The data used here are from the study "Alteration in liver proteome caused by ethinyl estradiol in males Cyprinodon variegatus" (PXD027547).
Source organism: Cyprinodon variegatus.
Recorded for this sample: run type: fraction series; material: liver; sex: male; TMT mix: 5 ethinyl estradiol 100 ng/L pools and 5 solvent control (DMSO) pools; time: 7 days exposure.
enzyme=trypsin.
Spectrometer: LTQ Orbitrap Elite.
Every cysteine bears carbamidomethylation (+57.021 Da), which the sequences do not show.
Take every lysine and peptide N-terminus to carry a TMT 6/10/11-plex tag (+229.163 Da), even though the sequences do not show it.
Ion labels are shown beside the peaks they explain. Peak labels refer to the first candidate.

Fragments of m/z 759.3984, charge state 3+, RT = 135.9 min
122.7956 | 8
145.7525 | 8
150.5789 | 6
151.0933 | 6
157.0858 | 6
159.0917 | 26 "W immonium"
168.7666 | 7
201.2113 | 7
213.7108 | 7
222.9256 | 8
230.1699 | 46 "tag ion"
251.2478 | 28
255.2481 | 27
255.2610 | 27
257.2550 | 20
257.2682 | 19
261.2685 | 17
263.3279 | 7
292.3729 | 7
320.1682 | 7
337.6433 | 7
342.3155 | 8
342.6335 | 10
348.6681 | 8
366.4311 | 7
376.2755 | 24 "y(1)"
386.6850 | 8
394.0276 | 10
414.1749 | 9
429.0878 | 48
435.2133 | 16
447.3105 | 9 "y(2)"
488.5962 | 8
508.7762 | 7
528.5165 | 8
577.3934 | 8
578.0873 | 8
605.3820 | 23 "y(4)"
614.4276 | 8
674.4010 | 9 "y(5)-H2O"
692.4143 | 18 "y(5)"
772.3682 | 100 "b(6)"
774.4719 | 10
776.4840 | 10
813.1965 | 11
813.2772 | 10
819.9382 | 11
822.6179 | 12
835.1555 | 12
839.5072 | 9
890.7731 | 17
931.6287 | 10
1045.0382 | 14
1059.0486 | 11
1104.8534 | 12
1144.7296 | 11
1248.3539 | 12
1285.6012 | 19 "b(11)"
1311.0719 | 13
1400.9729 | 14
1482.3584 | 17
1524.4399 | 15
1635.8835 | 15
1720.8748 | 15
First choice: DGPASDPITSDIWSGTAK (prob. 90%)
PTMs: only the fixed ones; Error: -0.2 ppm; Share of listed intensity explained: 29%; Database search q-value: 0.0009